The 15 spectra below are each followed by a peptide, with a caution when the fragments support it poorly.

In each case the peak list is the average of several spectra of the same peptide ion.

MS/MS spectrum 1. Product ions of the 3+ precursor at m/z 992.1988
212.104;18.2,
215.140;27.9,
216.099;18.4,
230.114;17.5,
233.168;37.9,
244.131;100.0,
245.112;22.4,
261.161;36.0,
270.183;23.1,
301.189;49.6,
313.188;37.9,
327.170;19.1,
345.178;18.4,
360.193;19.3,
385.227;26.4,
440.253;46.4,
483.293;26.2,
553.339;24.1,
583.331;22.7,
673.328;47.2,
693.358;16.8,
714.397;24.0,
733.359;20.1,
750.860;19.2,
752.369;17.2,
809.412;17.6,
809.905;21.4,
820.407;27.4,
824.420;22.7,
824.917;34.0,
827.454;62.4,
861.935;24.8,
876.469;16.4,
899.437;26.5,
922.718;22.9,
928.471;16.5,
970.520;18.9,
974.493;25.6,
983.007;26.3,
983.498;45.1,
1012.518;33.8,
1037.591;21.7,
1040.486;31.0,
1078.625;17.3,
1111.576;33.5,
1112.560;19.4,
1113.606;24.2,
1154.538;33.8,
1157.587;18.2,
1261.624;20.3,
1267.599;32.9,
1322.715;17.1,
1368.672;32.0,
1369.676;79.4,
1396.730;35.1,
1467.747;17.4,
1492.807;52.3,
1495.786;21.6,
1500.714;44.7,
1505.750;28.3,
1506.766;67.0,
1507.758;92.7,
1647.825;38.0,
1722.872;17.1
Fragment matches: 673.328 (y6); 820.407 (y7); 1040.486 (y9); 1154.538 (y10); 1267.599 (y11); 1467.747 (y13); 270.183 (b2); 714.397 (b6); 827.454 (b7); 244.131 (y2-H2O); 216.099 (y4-NH3(2+))
First choice: RIIMAEIPSLLGNVTVINGYFPQGESR (highly likely, 90%)
Intensity explained: 21%; Backbone bonds with an ion: 9 of 26; Organism: Escherichia coli

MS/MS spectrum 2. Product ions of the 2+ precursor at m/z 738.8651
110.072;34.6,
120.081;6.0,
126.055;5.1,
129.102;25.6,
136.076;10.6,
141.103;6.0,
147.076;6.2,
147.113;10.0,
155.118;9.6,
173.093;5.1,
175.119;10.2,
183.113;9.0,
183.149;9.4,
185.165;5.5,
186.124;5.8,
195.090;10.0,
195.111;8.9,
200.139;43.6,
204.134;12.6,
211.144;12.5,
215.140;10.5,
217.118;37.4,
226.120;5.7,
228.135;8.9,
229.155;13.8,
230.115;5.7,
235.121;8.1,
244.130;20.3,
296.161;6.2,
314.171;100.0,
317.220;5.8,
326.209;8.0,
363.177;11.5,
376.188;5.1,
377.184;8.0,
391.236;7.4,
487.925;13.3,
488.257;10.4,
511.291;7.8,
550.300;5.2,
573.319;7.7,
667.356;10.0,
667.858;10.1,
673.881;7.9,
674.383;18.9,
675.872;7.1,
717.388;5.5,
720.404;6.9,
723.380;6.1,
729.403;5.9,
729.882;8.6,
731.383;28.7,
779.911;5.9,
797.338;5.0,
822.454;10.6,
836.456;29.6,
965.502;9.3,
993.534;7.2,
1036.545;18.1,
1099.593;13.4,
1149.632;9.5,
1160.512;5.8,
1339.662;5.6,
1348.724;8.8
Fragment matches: 147.113 (y1); 204.134 (y2); 317.220 (y3); 1339.662 (y13); 195.090 (b2); 797.338 (b8); 1160.512 (b11); 129.102 (y1-H2O); 186.124 (y2-H2O); 110.072 (imm. H); 136.076 (imm. Y)
First choice: HGGSWNSAYSLLGK (highly likely, 90%)
Intensity explained: 16%; Backbone bonds with an ion: 6 of 13

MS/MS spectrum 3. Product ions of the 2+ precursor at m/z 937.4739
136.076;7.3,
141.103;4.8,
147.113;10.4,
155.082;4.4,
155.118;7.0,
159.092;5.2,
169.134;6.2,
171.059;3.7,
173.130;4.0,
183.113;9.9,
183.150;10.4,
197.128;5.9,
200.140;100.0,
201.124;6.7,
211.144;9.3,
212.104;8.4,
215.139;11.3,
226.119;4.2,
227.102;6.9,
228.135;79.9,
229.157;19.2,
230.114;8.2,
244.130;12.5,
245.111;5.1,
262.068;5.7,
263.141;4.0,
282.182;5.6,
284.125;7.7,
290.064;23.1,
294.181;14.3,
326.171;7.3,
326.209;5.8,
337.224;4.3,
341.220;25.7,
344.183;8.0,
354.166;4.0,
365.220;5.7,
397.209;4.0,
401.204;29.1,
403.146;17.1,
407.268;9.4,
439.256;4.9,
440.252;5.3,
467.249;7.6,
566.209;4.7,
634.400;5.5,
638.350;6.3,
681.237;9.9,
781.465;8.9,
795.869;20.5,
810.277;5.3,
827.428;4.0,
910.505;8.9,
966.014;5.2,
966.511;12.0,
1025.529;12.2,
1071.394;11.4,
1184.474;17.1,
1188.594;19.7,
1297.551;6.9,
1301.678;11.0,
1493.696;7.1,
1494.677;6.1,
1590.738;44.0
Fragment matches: 147.113 (y1); 294.181 (y2); 407.268 (y3); 634.400 (y5); 781.465 (y6); 910.505 (y7); 1025.529 (y8); 1188.594 (y9); 1301.678 (y10); 228.135 (b2); 341.220 (b3); 200.140 (a2); 183.150 (LP-CO internal); 211.144 (LP internal); 136.076 (imm. Y)
First choice: NILPC(diox)LYDEFNIIFK (almost certain, 99%)
Intensity explained: 43%; Backbone bonds with an ion: 11 of 14

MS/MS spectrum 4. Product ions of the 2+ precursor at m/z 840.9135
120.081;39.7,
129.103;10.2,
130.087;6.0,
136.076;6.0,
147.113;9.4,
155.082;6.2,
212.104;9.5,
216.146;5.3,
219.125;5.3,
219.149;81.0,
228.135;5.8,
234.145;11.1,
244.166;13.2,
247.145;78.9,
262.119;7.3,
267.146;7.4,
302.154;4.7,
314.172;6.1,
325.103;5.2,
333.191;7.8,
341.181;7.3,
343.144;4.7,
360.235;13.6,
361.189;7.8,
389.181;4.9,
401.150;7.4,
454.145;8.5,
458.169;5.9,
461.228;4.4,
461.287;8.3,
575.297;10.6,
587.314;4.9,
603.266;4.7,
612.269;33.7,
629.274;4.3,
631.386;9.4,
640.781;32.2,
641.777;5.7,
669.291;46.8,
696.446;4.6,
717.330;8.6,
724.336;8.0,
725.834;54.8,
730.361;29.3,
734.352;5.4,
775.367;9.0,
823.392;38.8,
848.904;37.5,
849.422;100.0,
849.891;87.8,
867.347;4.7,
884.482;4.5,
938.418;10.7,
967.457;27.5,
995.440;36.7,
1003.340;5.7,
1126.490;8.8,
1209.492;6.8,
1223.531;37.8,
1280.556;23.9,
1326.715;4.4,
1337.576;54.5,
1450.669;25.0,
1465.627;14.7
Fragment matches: 147.113 (y1); 461.287 (y4); 631.386 (y6); 247.145 (b2); 360.235 (b3); 775.367 (b8); 129.103 (y1-H2O); 130.087 (y1-NH3); 219.149 (a2); 212.104 (GGP internal); 228.135 (IGG internal); 120.081 (imm. F)
First choice: FVIGGPM(ox)GDC(cam)GLTGRK (highly likely, 90%)
Intensity explained: 23%; Backbone bonds with an ion: 6 of 15; Organism: Escherichia coli

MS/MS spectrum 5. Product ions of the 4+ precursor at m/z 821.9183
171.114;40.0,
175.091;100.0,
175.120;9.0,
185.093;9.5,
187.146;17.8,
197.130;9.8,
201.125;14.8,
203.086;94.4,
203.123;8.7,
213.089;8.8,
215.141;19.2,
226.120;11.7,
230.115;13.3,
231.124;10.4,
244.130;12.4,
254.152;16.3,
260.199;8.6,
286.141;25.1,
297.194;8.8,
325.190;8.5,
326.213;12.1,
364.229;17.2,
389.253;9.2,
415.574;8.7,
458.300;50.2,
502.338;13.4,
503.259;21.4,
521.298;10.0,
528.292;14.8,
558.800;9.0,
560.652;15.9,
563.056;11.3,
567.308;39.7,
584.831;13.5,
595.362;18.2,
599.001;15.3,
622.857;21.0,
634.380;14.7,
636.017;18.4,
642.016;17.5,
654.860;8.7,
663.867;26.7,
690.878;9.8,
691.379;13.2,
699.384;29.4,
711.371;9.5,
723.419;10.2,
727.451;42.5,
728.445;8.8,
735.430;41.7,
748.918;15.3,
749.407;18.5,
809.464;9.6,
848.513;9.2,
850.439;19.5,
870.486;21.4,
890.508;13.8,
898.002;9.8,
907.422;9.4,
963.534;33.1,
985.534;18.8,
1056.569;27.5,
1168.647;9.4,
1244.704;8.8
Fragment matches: 260.199 (y2); 458.300 (y4); 595.362 (y5); 723.419 (y6); 870.486 (y7); 528.292 (y9(2+)); 1168.647 (y10); 584.831 (y10(2+)); 663.867 (y12(2+)); 699.384 (y13(2+)); 748.918 (y14(2+)); 654.860 (y12-H2O(2+)); 690.878 (y13-NH3(2+)); 691.379 (y13-NH3(2+)+i); 749.407 (y14(2+)+i)
First choice: M(ox)NEQSQAKSPEALRAMVAGTLANFQHPTLK (about even, 50%); or MNEQSQAKSPEALRAM(ox)VAGTLANFQHPTLK (about even, 40%)
Organism: Escherichia coli

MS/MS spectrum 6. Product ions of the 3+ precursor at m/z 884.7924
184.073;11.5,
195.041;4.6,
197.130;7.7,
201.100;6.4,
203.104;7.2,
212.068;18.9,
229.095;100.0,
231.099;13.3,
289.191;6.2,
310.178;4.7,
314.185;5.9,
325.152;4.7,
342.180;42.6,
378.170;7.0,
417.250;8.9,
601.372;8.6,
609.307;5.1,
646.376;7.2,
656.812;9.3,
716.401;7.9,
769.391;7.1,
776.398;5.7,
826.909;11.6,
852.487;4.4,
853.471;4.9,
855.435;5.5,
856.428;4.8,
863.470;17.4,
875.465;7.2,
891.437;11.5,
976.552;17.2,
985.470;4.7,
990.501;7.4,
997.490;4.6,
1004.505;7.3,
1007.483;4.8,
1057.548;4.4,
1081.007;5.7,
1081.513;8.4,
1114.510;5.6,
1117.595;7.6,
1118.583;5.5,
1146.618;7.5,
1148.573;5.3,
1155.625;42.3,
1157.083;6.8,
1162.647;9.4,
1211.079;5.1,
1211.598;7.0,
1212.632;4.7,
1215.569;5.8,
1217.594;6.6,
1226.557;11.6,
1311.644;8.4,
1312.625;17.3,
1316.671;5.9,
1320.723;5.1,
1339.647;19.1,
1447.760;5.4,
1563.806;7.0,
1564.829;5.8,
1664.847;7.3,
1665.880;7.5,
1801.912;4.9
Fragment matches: 289.191 (y3); 417.250 (y4); 601.372 (y6); 716.401 (y7); 863.470 (y8); 976.552 (y9); 1162.647 (y11); 1320.723 (y13); 1563.806 (y16); 1664.847 (y17); 1801.912 (y18); 1212.632 (y24(2+)); 229.095 (b2); 342.180 (b3); 1146.618 (b11); 609.307 (b12(2+)); 1118.583 (b22(2+)); 212.068 (b2-NH3); 325.152 (b3-NH3); 201.100 (a2); 314.185 (a3); 197.130 (PV internal); 1564.829 (y16+i)
First choice: NNIPVIAQ(deam)HTGADSASVIFDAIQAAK (almost certain, 99%)
Intensity explained: 48%; Backbone bonds with an ion: 15 of 25; Organism: Escherichia coli

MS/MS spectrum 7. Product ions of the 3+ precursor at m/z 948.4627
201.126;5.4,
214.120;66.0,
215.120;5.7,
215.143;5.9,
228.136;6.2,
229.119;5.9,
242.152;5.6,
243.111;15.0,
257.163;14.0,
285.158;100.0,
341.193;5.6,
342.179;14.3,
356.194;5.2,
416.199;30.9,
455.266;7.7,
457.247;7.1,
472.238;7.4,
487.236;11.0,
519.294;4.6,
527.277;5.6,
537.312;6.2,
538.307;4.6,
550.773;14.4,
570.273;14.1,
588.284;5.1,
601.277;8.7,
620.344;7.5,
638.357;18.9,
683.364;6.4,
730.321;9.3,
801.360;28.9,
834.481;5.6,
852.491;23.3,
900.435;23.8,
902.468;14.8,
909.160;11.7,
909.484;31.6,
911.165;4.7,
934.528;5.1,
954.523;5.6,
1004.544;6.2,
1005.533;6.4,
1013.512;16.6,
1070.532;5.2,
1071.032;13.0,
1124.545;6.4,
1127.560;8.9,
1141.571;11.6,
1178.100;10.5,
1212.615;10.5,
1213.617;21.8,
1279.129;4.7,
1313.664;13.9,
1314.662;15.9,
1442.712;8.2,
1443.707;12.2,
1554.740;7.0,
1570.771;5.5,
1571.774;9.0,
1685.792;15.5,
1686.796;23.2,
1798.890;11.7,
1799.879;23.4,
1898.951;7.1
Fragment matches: 341.193 (y3); 472.238 (y4); 601.277 (y5); 730.321 (y6); 801.360 (y7); 900.435 (y8); 1013.512 (y9); 1141.571 (y10); 1212.615 (y11); 1313.664 (y12); 1442.712 (y13); 1570.771 (y14); 1685.792 (y15); 1798.890 (y16); 1070.532 (y19(2+)); 1124.545 (y10-NH3); 342.179 (NQV internal); 356.194 (INQ internal); 455.266 (INQV internal); 457.247 (TINQ internal); 1071.032 (y19(2+)+i); 1314.662 (y12+i); 1443.707 (y13+i); 1571.774 (y14+i); 1686.796 (y15+i); 1799.879 (y16+i)
First choice: (mmts)-LGAMATINQVIDQETAQLVAEEMGHK (almost certain, 99%)
Intensity explained: 37%; Backbone bonds with an ion: 15 of 25; Organism: Escherichia coli

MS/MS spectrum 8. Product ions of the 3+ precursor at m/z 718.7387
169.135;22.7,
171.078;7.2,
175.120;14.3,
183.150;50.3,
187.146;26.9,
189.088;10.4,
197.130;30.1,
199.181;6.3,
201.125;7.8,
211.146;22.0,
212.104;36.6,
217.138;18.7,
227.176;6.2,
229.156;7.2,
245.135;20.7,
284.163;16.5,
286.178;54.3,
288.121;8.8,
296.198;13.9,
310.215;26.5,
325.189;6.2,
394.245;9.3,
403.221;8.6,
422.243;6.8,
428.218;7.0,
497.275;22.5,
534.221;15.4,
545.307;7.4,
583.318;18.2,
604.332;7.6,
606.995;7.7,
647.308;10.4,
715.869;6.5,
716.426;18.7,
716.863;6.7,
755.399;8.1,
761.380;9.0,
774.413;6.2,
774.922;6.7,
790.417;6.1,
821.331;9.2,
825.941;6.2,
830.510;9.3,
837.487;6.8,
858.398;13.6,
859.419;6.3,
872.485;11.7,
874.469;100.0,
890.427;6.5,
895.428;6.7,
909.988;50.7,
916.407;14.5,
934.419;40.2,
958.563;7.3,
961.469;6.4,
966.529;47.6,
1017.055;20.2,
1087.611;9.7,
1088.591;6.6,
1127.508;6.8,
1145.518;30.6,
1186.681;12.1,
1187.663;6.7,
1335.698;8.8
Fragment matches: 175.120 (y1); 545.307 (y5); 761.380 (y7); 890.427 (y8); 961.469 (y9); 197.130 (b2-H2O); 310.215 (b3-H2O); 187.146 (a2)
First choice: LTIAPTLLKELAESEGAIER (highly likely, 90%)
Intensity explained: 12%; Backbone bonds with an ion: 5 of 19

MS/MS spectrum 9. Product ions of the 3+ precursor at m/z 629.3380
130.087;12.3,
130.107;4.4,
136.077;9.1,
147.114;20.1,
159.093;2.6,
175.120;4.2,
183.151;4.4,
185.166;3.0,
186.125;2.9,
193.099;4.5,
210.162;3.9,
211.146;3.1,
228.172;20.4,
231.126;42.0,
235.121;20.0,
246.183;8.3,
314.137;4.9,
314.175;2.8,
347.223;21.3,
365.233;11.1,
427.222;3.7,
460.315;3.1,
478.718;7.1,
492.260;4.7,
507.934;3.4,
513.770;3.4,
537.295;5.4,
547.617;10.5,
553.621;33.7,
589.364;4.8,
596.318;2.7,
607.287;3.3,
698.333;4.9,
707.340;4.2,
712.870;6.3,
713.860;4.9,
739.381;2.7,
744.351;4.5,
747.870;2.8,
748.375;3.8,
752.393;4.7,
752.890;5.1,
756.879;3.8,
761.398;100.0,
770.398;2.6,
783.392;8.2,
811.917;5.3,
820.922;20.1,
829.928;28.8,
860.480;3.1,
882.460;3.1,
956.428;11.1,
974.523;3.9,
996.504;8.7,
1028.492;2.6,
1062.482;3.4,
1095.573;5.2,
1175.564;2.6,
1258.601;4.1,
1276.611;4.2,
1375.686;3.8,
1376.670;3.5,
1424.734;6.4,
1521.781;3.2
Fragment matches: 147.114 (y1); 246.183 (y2); 460.315 (y4); 589.364 (y5); 783.392 (y7); 882.460 (y8); 996.504 (y9); 1095.573 (y10); 1424.734 (y13); 712.870 (y13(2+)); 1521.781 (y14); 761.398 (y14(2+)); 507.934 (y14(3+)); 829.928 (y15(2+)); 553.621 (y15(3+)); 228.172 (b2); 365.233 (b3); 713.860 (b13(2+)); 770.398 (b14(2+)); 820.922 (b15(2+)); 130.087 (y1-NH3); 596.318 (y11-NH3(2+)); 752.393 (y14-H2O(2+)); 752.890 (y14-NH3(2+)); 210.162 (b2-H2O); 211.146 (b2-NH3); 811.917 (b15-H2O(2+)); 235.121 (HP internal); 314.137 (PSE internal); 427.222 (PSEI internal)
First choice: VKHPSEIVNVGDEITVK with a sodium ion in place of a proton (+21.982 Da) (unlocalised) (almost certain, 99%)
Organism: Escherichia coli

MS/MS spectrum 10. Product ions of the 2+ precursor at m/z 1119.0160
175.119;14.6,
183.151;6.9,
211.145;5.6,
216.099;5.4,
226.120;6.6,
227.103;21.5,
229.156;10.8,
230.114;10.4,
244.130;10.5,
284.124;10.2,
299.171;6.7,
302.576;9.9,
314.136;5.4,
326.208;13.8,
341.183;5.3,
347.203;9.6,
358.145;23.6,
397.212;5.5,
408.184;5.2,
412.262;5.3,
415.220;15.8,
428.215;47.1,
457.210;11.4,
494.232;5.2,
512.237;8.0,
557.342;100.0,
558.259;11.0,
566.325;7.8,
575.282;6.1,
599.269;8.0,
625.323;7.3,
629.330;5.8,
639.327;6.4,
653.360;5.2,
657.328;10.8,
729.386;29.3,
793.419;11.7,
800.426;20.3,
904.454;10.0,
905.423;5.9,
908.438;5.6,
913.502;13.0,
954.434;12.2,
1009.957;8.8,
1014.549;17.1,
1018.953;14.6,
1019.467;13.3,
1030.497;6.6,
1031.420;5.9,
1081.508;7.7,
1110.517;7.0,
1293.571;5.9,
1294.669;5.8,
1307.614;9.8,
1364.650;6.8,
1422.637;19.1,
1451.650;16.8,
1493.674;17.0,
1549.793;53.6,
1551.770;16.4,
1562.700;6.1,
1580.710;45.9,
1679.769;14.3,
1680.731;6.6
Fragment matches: 175.119 (y1); 347.203 (y3); 557.342 (y5); 729.386 (y7); 800.426 (y8); 913.502 (y9); 1014.549 (y10); 1422.637 (y11); 1493.674 (y12); 1580.710 (y13); 1679.769 (y14); 1018.953 (y17(2+)); 558.259 (b5); 657.328 (b6); 1562.700 (y13-H2O); 1009.957 (y17-H2O(2+)); 629.330 (a6); 183.151 (PI-CO internal); 211.145 (PI internal); 227.103 (PE internal); 314.136 (SPE internal); 358.145 (PEM internal); 457.210 (PEMV internal); 1019.467 (y17(2+)+i)
First choice: LSPEMVSAC(gsh)TLAGDPITAR (almost certain, 99%)
Intensity explained: 52%; Backbone bonds with an ion: 12 of 18

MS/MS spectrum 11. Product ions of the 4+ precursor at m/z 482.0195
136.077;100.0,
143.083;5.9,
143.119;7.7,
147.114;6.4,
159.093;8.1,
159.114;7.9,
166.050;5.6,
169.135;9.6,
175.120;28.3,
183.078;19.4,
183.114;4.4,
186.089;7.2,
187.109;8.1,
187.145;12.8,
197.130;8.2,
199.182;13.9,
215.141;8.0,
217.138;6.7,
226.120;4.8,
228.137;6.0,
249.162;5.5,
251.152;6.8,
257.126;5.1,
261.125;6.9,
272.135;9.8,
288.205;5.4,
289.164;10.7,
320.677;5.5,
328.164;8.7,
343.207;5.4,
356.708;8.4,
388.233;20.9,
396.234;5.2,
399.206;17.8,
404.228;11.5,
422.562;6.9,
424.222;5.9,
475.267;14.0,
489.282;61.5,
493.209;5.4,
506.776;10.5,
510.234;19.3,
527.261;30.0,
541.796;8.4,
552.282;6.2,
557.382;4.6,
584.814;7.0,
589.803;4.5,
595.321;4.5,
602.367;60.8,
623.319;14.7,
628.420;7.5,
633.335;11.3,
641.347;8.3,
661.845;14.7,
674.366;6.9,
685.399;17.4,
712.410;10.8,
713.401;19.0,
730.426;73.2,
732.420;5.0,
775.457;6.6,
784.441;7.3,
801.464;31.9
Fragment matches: 175.120 (y1); 289.164 (y2); 388.233 (y3); 489.282 (y4); 602.367 (y5); 730.426 (y6); 801.464 (y7); 272.135 (y2-NH3); 712.410 (y6-H2O); 713.401 (y6-NH3); 356.708 (y6-H2O(2+)); 784.441 (y7-NH3); 143.083 (AA internal); 186.089 (AN internal); 187.145 (LT-CO internal); 197.130 (LT-H2O internal); 215.141 (LT internal); 228.137 (NI internal); 257.126 (AAN internal); 328.164 (AAAN internal)
First choice: GDLAKAQAAANIAQLTVNR (highly likely, 90%)
Intensity explained: 45%; Backbone bonds with an ion: 7 of 18; Organism: Escherichia coli

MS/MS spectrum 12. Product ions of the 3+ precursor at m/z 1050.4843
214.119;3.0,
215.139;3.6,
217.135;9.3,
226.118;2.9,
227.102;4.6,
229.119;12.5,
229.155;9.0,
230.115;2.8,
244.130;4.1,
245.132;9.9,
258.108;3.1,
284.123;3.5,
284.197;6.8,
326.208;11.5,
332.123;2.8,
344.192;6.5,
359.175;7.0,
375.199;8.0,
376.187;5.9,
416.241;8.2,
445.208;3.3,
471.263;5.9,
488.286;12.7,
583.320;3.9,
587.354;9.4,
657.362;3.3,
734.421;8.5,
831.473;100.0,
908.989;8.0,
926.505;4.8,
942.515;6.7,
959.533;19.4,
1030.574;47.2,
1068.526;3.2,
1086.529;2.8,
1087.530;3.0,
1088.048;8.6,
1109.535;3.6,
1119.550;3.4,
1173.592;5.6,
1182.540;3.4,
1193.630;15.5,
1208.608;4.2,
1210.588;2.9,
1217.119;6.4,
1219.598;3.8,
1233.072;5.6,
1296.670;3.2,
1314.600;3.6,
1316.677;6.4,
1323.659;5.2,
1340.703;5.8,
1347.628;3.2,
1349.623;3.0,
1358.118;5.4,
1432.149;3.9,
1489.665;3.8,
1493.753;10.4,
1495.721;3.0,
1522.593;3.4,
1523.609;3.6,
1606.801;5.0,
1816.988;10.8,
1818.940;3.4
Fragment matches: 375.199 (y3); 488.286 (y4); 587.354 (y5); 734.421 (y6); 831.473 (y7); 416.241 (y7(2+)); 959.533 (y8); 1030.574 (y9); 1193.630 (y10); 1340.703 (y11); 229.119 (b2); 376.187 (b3); 942.515 (y8-NH3); 445.208 (b4-H2O); 217.135 (PF-CO internal); 226.118 (QP internal); 245.132 (PF internal); 284.197 (VLA internal); 344.192 (PFV internal); 657.362 (PFVLAE internal)
First choice: LDFSYTC(cam)DLDHPIECFYAQPFVLAER (highly likely, 90%)
Intensity explained: 59%; Backbone bonds with an ion: 11 of 25

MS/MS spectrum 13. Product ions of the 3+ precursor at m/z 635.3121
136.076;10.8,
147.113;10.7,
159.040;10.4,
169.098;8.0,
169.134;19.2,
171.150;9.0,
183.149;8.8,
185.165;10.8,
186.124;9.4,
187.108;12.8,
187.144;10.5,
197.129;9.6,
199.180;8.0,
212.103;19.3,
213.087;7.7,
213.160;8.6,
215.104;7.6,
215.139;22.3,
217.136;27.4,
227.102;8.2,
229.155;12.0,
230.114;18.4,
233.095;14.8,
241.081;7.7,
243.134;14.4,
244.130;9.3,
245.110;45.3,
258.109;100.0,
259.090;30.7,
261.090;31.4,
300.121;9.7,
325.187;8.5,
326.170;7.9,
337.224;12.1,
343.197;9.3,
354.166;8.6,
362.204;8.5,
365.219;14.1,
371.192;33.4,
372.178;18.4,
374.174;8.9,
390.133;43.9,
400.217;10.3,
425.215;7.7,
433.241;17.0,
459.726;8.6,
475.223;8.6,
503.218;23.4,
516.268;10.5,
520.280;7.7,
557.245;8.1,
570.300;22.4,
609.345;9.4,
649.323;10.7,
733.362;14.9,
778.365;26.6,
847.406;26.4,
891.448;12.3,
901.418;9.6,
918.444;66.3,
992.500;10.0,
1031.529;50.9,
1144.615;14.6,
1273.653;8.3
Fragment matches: 147.113 (y1); 362.204 (y3); 433.241 (y4); 570.300 (y5); 733.362 (y6); 847.406 (y7); 918.444 (y8); 459.726 (y8(2+)); 1031.529 (y9); 516.268 (y9(2+)); 1144.615 (y10); 1273.653 (y11); 159.040 (b1); 258.109 (b2); 371.192 (b3); 901.418 (y8-NH3); 230.114 (a2); 343.197 (a3); 185.165 (VL-CO internal); 213.160 (VL internal); 215.139 (EI-CO internal); 233.095 (ME-CO internal); 241.081 (EE-H2O internal); 243.134 (EI internal); 259.090 (EE internal); 261.090 (ME internal); 354.166 (EEI-H2O internal); 372.178 (EEI internal); 374.174 (LME internal); 390.133 (MEE internal); 503.218 (LMEE internal); 136.076 (imm. Y)
First choice: (carb)-DVLMEEIIANYHANTK (almost certain, 99%)
Intensity explained: 64%; Backbone bonds with an ion: 13 of 15

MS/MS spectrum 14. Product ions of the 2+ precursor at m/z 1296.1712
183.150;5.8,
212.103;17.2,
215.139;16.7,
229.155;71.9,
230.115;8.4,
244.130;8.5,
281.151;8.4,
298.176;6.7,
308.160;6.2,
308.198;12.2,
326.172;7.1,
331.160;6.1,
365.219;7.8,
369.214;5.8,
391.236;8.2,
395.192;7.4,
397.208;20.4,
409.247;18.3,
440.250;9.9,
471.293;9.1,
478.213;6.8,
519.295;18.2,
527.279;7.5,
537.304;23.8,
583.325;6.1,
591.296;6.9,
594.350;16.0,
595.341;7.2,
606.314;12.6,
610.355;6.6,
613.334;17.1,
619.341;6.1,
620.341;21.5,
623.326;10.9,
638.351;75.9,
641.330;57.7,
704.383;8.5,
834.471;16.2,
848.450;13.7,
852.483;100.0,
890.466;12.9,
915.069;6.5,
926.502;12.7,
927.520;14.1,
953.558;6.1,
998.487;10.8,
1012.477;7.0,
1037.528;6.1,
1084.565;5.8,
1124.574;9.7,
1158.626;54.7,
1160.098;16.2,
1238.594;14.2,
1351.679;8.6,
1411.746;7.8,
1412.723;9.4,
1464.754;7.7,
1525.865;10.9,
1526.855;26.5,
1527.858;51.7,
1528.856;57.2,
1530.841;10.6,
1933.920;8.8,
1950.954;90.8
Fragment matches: 478.213 (y4); 591.296 (y5); 704.383 (y6); 890.466 (y7); 1037.528 (y8); 1124.574 (y9); 1238.594 (y10); 1351.679 (y11); 1464.754 (y12); 1950.954 (y17); 1158.626 (b21(2+)); 1933.920 (y17-NH3); 281.151 (b3-H2O); 471.293 (QITK internal)
First choice: GIQITKAANDDLLNSFWLLDSEK (almost certain, 99%)
Intensity explained: 22%; Backbone bonds with an ion: 11 of 22; Organism: Escherichia coli

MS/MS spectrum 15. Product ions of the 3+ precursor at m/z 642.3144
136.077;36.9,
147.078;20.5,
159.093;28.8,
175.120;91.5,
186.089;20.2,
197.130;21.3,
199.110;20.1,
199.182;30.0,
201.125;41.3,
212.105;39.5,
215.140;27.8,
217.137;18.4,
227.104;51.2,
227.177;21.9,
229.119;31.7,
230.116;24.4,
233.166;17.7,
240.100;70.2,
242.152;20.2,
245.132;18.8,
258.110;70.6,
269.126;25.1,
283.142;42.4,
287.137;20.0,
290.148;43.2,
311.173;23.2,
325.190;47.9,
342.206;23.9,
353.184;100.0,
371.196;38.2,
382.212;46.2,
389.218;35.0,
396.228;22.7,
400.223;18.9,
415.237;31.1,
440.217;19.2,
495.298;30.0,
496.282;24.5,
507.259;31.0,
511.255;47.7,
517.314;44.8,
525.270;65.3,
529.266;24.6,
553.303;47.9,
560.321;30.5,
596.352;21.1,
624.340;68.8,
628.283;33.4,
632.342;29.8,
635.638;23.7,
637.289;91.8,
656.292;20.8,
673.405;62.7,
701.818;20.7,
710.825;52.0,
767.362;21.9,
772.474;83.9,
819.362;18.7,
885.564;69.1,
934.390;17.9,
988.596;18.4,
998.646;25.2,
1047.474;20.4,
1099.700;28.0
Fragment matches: 175.120 (y1); 290.148 (y2); 389.218 (y3); 517.314 (y4); 632.342 (y5); 258.110 (b2); 371.196 (b3); 240.100 (b2-H2O); 353.184 (b3-H2O); 230.116 (a2); 136.077 (imm. Y)
First choice: EQIIF(no2)PEIDYDKVDR (almost certain, 99%)
Intensity explained: 25%; Backbone bonds with an ion: 7 of 14; Organism: Escherichia coli

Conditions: The biological material was derived from Escherichia coli. The fragmentation method was HCD.